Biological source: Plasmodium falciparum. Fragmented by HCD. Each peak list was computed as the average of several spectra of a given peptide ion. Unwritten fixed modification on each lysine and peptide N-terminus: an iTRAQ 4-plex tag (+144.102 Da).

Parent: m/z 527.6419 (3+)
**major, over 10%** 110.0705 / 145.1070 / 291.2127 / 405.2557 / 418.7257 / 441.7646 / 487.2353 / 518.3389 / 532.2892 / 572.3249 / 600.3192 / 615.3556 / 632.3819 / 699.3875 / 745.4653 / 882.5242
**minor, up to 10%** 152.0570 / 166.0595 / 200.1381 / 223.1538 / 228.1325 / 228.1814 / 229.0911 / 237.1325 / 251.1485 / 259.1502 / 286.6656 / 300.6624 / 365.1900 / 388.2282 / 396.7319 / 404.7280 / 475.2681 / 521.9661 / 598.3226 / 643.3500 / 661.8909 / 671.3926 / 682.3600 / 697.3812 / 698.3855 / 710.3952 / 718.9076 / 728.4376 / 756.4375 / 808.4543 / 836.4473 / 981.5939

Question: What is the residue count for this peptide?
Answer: Peptide length = 11 residues.

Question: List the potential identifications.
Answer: NNNIVHININK
Confidence: secure, 99%

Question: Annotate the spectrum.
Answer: 110.0705 Imm-H, 145.1070 intact tag, 200.1381 internal NI-CO, 223.1538 internal HI-CO, 228.1325 internal NI, 229.0911 internal NN, 237.1325 internal VH, 251.1485 internal HI, 259.1502 b1, 291.2127 y1, 365.1900 internal HIN, 388.2282 y2-NH3, 405.2557 y2, 418.7257 b6²⁺, 441.7646 y6²⁺, 475.2681 b7²⁺, 487.2353 b3, 518.3389 y3, 521.9661 precursor-NH3³⁺, 532.2892 b8²⁺, 572.3249 a4, 600.3192 b4, 615.3556 y4-NH3, 632.3819 y4, 671.3926 a5, 682.3600 b5-NH3, 699.3875 b5, 728.4376 y5-NH3, 745.4653 y5, 808.4543 a6, 836.4473 b6, 882.5242 y6, 981.5939 y7

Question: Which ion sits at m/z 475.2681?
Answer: m/z 475.2681 = b7²⁺; the first 7 residues (NNNIVHI), charge 2+.

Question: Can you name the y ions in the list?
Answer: y1, y2, y3, y4, y5, y6 and y7.

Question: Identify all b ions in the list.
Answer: b1, b3, b4, b5, b6, b7 and b8.